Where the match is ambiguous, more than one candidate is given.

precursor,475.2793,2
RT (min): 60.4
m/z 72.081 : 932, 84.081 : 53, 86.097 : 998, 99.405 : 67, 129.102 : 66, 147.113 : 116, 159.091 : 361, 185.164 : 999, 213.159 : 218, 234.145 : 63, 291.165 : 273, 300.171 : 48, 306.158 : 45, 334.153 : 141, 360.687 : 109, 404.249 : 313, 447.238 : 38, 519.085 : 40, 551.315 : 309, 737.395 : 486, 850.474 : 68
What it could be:
* VLWFLGSK | 0.99
Modified residues: none | Error: +0.8 ppm | Share of listed intensity explained: 98% | Bonds covered: 7 of 7 | Observed mass: 948.544 Da
Annotation: 185.164 [a_2] | 86.097 [Imm-L/I] | 72.081 [Imm-V] | 737.395 [y_6] | 159.091 [Imm-W] | 404.249 [y_4] | 551.315 [y_5] | 291.165 [y_3] | 213.159 [b_2] | 334.153 [int. WF] | 147.113 [y_1] | 360.687 [y_6-NH3 2+] | 850.474 [y_7] | 129.102 [y_1-H2O] | 234.145 [y_2] | 84.081 [Imm-K-NH3] | 300.171 [int. LW] | 306.158 [int. WF-CO] | 447.238 [int. LWF]

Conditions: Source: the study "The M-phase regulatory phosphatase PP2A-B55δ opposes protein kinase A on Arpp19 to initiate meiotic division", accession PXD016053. Source organism: Xenopus laevis. The proteins were cleaved with trypsin. The instrument used was Q Exactive Plus.